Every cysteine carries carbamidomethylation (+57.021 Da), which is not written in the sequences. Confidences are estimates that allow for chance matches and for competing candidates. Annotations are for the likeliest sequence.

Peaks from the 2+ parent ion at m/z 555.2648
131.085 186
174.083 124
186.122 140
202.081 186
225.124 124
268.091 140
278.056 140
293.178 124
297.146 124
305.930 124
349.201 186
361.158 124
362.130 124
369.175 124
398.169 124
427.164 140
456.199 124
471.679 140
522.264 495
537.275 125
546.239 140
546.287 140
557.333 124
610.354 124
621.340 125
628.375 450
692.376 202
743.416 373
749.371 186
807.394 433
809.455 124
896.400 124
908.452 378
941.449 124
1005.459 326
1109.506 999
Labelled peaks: 522.264 = y4; 621.340 = y5; 692.376 = y6; 807.394 = y7; 908.452 = y8; 202.081 = b2; 628.375 = y6-CH4SO
Rank 1: NSTDAVLM[+15.9949]SR (confidence 99%)
PTMs: oxidation on M8
Molecular formula: C43H76N14O18S
Calculated monoisotopic mass: 1108.5183 Da
Precursor error: -2.9 ppm
Matched intensity: 30%
Bond coverage: 5 of 9
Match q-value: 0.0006
Order not shown by the fragments: N1-S2, L7-R10

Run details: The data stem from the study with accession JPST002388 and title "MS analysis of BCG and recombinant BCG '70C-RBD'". Experimental condition: organism: Mycobacterium bovis BCG; medium: Sauton medium; extract: SDS-PAGE gel band, in-gel trypsin digest. Proteolysis: trypsin. The instrument was TripleTOF 5600.